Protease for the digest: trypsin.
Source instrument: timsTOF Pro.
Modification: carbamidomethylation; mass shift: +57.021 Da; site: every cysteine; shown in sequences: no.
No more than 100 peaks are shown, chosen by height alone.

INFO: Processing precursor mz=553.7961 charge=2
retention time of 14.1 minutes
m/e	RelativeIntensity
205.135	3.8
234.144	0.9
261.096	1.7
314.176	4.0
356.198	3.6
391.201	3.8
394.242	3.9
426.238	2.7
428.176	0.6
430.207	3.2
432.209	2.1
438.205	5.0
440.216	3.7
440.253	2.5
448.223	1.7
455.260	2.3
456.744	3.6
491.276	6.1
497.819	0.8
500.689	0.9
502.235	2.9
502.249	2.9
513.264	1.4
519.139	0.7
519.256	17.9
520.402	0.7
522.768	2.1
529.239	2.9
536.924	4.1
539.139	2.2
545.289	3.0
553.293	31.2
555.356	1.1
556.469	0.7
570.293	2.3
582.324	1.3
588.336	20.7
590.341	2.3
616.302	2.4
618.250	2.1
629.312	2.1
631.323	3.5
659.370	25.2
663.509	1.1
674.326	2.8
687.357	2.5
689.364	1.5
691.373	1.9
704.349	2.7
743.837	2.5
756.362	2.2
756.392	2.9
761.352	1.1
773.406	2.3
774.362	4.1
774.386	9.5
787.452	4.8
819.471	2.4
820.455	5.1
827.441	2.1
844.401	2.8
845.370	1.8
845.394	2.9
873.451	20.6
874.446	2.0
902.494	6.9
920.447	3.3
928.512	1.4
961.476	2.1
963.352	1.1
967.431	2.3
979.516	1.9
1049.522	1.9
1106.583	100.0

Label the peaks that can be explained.
m/z 234.144: y2+
m/z 491.276: y5+
m/z 588.336: y6+
m/z 659.370: y7+
m/z 787.452: y8+
m/z 394.242: y8++
m/z 902.494: y9+
m/z 448.223: b4+
m/z 519.256: b5+
m/z 616.302: b6+
m/z 774.386: b8+
m/z 873.451: b9+
m/z 430.207: b4-H2O+
m/z 502.235: b5-NH3+
m/z 756.362: b8-H2O+
m/z 545.289: p-NH3++
m/z 1106.583: p+
m/z 874.446: b9+ iso1

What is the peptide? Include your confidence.
GFDKAPSAVSK (99%)

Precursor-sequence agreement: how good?
The expected m/z is 553.7957, making the error +0.8 ppm.

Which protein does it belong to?
Putative N6-adenine-specific DNA methylase (SAMN05444388_105241, A0A1M7BIS7), residues 259 to 269; it is shared, with other genes numbering 1.